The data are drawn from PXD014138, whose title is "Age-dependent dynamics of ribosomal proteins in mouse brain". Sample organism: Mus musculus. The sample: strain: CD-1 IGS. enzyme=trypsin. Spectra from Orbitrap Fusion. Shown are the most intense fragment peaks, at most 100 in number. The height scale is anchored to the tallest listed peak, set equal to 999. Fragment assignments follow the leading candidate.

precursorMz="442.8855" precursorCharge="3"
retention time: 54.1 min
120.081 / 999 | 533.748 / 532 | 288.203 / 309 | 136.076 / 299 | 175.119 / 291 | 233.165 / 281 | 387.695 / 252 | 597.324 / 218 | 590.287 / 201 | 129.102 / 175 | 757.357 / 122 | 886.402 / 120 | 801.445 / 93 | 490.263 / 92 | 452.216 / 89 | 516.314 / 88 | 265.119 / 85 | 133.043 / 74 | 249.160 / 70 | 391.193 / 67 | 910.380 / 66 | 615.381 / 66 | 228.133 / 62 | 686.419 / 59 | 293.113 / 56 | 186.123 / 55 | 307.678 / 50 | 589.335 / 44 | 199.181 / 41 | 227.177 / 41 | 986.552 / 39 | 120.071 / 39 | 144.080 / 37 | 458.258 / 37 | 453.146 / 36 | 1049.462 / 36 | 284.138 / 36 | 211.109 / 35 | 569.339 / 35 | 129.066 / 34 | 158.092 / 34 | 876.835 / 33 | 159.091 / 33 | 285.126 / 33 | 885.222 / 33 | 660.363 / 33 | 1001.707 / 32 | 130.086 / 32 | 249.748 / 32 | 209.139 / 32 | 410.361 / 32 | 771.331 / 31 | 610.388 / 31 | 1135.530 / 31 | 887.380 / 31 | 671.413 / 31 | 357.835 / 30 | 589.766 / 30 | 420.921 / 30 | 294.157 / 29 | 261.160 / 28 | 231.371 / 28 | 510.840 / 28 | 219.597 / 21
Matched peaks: 175.119 y1 +R; 307.678 y4++ +PWR; 387.695 y5++ +C(+57.02); 452.216 y6++ +E; 533.748 y7++ +Y; 590.287 y8++ +L; 261.160 b2 +FL; 158.092 y1-NH3; 597.324 y4-NH3; 757.357 y5-NH3; 886.402 y6-NH3; 1049.462 y7-NH3; 233.165 a2; 265.119 int YE-CO; 284.138 int PW; 293.113 int YE; 453.146 int YEC(+57.02); 120.081 imm. F; 133.043 imm. C(cam); 136.076 imm. Y; 159.091 imm. W
Top hit: FLYEC(+57.02)PWRR
How sure: very strong, 99%
Backbone bonds with an ion: 6 of 8 | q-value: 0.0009 | Measured neutral mass: 1325.635 Da